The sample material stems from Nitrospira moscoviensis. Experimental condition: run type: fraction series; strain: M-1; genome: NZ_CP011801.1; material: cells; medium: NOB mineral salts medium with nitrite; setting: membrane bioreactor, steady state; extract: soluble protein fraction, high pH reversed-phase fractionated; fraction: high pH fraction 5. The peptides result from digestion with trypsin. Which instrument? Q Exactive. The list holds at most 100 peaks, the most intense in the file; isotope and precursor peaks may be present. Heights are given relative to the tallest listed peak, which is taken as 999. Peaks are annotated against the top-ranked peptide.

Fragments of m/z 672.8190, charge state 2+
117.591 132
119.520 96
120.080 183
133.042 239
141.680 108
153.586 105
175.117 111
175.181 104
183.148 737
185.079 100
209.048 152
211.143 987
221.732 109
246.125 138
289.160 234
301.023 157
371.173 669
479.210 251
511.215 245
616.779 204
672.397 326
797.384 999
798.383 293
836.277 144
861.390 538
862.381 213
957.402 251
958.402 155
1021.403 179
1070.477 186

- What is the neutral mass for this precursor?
  With 1.00728 as the proton mass, (m/z − 1.00728) × 2 = 1343.623 Da.

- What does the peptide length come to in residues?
  Its length is 11 residues.

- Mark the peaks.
  y1 +R: 175.117
y2 +N: 289.160
y7: 861.390
y8 +C[+57.0215]: 1021.403
y8++: 511.215
b2 +LP: 211.143
y7-CH4SO: 797.384
y8-CH4SO++: 479.210
a2: 183.148
int PLC[+57.0215]: 371.173
Imm-C(cam): 133.042
y7-CH4SO isotope: 798.383

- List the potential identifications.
  LPLC[+57.0215]PM[+15.9949]AQENR
Reliability: very strong, 99%

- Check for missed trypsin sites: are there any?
  Missed cleavages: none.